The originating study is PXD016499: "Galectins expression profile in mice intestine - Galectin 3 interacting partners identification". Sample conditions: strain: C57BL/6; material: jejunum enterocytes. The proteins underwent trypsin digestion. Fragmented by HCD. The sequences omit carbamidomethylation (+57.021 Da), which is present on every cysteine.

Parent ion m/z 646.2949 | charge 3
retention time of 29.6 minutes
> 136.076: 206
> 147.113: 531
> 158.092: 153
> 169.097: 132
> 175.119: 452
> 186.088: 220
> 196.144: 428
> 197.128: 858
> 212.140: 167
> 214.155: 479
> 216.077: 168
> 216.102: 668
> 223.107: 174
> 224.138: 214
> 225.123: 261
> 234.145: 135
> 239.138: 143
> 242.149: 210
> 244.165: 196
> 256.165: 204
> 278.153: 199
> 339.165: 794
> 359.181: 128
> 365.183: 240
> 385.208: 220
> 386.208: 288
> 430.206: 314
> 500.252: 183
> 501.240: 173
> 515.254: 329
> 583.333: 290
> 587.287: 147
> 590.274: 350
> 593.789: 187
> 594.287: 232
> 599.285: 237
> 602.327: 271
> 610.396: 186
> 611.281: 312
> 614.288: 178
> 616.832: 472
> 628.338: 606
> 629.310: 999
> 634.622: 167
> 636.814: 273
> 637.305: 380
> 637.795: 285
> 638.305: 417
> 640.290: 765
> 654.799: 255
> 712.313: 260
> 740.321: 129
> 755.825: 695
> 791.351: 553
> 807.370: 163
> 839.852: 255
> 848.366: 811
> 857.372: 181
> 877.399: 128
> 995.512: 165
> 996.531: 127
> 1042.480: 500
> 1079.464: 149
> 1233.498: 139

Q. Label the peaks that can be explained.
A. y1+ (147.113), y2+ (278.153), y3+ (365.183), y5+ (599.285), y7+ (857.372), y9+ (1042.480), y10++ (590.274), y11++ (654.799), y12++ (712.313), y13++ (755.825), y14++ (791.351), y15++ (848.366), b2+ (242.149), y15-NH3++ (839.852), b2-H2O+ (224.138), b2-NH3+ (225.123), b3-NH3+ (339.165), b6-H2O+ (611.281), b7-H2O+ (740.321), a2+ (214.155), prec-H2O+++ (640.290), internal NA-CO (158.092), internal NA (186.088)

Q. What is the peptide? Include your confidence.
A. QLNASDEHGKEESFSMK
Match confidence: confident, 99%

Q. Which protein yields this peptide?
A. Molybdenum cofactor sulfurase (Mocos, Q14CH1), residues 741 to 757.

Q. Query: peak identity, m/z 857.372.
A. Ion: y7+. m/z: 857.372. Corresponds to the last 7 residues (EESFSMK), charge 1+.

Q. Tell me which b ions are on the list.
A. b2.

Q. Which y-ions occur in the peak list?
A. y1, y2, y3, y5, y7, y9, y10, y11, y12, y13, y14 and y15.